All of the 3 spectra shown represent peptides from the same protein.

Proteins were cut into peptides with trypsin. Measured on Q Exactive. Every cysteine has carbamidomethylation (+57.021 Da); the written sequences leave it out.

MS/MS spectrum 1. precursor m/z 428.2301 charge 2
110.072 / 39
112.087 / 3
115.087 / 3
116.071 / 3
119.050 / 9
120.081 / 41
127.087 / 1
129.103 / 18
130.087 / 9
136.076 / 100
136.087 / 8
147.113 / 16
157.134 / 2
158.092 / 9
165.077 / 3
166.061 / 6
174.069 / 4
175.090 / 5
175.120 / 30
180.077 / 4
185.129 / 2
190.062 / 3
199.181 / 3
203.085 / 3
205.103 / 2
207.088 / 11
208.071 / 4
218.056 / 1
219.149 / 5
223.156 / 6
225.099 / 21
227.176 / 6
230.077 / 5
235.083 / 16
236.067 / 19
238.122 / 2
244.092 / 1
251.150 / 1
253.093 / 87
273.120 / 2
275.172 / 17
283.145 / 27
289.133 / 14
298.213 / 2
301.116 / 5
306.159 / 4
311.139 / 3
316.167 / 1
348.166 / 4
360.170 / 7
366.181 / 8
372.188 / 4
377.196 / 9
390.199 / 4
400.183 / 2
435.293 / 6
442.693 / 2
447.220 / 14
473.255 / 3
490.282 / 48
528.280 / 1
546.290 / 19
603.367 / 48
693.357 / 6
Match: DHILAMR
Confidence: 99%
Competing matches: none in contention
Peak identities:
- 110.072: immonium H
- 112.087: immonium R-NH3
- 157.134: internal-LA-CO
- 158.092: y1-NH3
- 175.090: internal-AM-CO
- 175.120: y1
- 185.129: internal-LA
- 199.181: internal-IL-CO
- 203.085: internal-AM
- 223.156: internal-HI-CO
- 225.099: a2
- 227.176: internal-IL
- 235.083: b2-H2O
- 251.150: internal-HI
- 253.093: b2
- 289.133: y2-NH3
- 298.213: internal-ILA
- 306.159: y2
- 348.166: b3-H2O
- 360.170: y3-NH3
- 366.181: b3
- 377.196: y3
- 473.255: y4-NH3
- 490.282: y4
- 603.367: y5
Probable second peptide in the scan: YFVGDGAK, charge 2, m/z 428.72; its peaks: y1 147.113, y3 275.172, b2 311.139, y4 390.199, y5 447.220, y6 546.290, y7 693.357

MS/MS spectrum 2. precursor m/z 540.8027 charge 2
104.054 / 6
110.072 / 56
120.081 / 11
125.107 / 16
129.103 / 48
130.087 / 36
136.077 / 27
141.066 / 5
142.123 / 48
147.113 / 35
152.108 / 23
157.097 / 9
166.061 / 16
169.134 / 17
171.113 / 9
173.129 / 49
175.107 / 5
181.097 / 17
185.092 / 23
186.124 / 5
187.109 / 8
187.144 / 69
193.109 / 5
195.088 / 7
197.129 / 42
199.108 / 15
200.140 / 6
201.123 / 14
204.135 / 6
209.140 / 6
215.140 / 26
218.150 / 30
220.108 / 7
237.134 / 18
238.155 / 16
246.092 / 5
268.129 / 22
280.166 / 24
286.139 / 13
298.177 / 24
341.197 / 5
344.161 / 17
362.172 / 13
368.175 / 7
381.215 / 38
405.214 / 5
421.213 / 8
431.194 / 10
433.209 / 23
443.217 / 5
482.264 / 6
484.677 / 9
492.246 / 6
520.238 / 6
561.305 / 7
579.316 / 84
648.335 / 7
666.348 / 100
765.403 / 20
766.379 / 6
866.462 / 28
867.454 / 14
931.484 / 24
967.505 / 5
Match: LTTVSPTYAK
Confidence: 99%
Competing matches: none in contention
Peak identities:
- 129.103: y1-H2O
- 130.087: y1-NH3
- 136.077: immonium Y
- 147.113: y1
- 157.097: internal-SP-CO
- 171.113: internal-PT-CO
- 181.097: internal-PT-H2O
- 185.092: internal-SP
- 187.109: internal-VS
- 187.144: a2
- 197.129: b2-H2O
- 199.108: internal-PT
- 200.140: y2-H2O
- 201.123: y2-NH3
- 215.140: b2
- 218.150: y2
- 268.129: internal-SPT-H2O
- 286.139: internal-SPT
- 298.177: b3-H2O
- 344.161: internal-PTY-H2O
- 362.172: internal-PTY
- 381.215: y3
- 433.209: internal-PTYA
- 482.264: y4
- 561.305: y5-H2O
- 579.316: y5
- 648.335: y6-H2O
- 666.348: y6
- 866.462: y8
- 967.505: y9

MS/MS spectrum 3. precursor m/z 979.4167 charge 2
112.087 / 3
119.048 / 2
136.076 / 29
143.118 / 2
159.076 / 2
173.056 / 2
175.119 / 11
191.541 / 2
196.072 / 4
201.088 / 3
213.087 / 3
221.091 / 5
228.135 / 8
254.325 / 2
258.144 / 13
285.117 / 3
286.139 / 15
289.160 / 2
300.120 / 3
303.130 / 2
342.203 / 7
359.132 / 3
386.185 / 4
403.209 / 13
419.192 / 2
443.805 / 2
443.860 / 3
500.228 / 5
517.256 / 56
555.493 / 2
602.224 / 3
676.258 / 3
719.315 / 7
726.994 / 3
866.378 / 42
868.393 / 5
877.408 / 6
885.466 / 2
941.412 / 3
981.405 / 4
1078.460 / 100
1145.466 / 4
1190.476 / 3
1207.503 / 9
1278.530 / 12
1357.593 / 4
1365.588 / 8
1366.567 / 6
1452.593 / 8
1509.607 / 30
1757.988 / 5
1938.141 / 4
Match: DGIYGSSAEPDFSDNPMR
Confidence: 99%
Competing matches: none in contention
Peak identities:
- 112.087: immonium R-NH3
- 136.076: immonium Y
- 159.076: internal-SA
- 173.056: b2
- 175.119: y1
- 201.088: internal-AE
- 213.087: internal-PD
- 221.091: internal-YG
- 258.144: a3
- 286.139: b3
- 303.130: internal-GSSA
- 386.185: y3-NH3
- 403.209: y3
- 500.228: y4-NH3
- 517.256: y4
- 676.258: internal-PDFSDN
- 719.315: y6
- 866.378: y7
- 981.405: y8
- 1078.460: y9
- 1190.476: y10-NH3
- 1207.503: y10
- 1278.530: y11
- 1365.588: y12
- 1452.593: y13
- 1509.607: y14

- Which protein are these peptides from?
  Glycogen synthase (glgA, A0A0B7GT63, Treponema phagedenis).

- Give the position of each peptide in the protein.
  DGIYGSSAEPDFSDNPMR (96-113), LTTVSPTYAK (216-225), DHILAMR (454-460).

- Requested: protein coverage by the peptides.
  The peptides cover 35 of the 490 residues, i.e. 7%.